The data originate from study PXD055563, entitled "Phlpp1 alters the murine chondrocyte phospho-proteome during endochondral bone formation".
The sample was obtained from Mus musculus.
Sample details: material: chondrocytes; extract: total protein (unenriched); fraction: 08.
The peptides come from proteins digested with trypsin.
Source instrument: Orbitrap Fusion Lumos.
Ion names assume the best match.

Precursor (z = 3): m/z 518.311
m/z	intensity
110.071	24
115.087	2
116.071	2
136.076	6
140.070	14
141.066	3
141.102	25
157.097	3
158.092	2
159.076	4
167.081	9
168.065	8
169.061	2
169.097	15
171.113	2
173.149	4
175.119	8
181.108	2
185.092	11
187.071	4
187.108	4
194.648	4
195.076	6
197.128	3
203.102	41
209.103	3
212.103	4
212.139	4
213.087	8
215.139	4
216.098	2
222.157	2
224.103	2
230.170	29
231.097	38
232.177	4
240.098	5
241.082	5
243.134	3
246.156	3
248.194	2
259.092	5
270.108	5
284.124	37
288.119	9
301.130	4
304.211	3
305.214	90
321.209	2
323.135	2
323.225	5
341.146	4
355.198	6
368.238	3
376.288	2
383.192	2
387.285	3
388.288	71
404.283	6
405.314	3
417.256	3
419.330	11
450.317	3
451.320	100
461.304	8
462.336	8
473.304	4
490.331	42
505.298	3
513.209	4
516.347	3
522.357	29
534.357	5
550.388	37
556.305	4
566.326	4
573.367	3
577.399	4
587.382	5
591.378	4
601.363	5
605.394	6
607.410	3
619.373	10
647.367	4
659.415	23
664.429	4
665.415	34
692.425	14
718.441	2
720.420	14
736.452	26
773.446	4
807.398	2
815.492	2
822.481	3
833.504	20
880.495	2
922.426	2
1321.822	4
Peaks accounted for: y1 = 451.320, y2 = 550.388, y3 = 665.415, y4 = 736.452, y5 = 833.504, y5++ = 417.256, b2 = 231.097, b3 = 288.119, b4 = 720.420, y4-H2O = 718.441, y5-H2O = 815.492, b2-H2O = 213.087, b3-H2O = 270.108, a2 = 203.102, a4 = 692.425, internal PAD = 284.124, internal PADV = 383.192, internal GK(+304.21)P = 587.382, internal EGK(+304.21)-H2O = 601.363, internal EGK(+304.21) = 619.373, whole tag = 305.214
Best match: TEGK(+304.21)PADVK(+304.21) (0.99)
Calculated monoisotopic mass: 1551.9118 Da; Intensity explained: 48%; Cleavages seen: 7 of 8; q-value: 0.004; Protein: Microtubule-associated protein 4 (Map4, P27546); Residues: 812-820; Taxon: Mus musculus